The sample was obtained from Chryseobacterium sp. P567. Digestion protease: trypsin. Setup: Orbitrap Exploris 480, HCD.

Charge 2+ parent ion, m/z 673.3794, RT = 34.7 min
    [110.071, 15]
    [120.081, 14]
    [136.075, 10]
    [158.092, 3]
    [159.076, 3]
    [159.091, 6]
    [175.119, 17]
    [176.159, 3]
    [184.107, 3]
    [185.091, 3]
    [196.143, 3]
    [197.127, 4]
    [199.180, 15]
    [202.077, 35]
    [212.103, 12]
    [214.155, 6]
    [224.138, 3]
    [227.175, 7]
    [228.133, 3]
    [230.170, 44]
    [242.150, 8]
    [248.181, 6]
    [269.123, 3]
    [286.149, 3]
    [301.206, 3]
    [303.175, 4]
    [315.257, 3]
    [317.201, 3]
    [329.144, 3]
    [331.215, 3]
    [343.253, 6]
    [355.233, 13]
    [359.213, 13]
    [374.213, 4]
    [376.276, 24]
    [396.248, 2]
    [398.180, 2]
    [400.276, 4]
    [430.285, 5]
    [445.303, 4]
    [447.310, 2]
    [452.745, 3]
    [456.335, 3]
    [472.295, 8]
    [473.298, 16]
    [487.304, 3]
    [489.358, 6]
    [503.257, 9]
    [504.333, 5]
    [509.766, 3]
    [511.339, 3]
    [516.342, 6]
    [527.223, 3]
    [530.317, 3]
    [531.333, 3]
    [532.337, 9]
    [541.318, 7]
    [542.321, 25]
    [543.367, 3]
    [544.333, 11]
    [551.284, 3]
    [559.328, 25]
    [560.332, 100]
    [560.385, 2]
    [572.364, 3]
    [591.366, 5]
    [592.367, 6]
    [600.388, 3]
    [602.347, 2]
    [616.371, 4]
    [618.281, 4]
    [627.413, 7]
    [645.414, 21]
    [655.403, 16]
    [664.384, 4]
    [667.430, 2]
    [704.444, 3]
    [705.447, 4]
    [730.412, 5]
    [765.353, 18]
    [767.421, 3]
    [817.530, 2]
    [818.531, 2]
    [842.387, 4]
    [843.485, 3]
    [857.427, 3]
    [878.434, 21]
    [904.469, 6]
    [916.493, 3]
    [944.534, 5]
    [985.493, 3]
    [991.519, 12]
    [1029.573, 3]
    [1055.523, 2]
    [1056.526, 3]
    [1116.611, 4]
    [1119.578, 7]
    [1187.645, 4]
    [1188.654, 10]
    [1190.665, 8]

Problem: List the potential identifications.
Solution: {"LIQIIFDEAQR": "99%"}

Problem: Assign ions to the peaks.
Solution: 120.081 Imm-F, 158.092 y1-NH3, 175.119 y1, 199.180 a2, 227.175 b2, 286.149 y2-NH3, 303.175 y2, 355.233 b3, 374.213 y3, 503.257 y4, 551.284 y9-H2O^2+, 618.281 y5, 765.353 y6, 878.434 y7, 991.519 y8, 1119.578 y9

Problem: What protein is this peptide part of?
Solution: TetR/AcrR family transcriptional regulator (EU348_15820, A0A411DQC8, Chryseobacterium indologenes), residues 56 to 66.

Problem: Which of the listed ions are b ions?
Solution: b2 and b3.

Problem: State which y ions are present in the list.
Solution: y1, y2, y3, y4, y5, y6, y7, y8 and y9.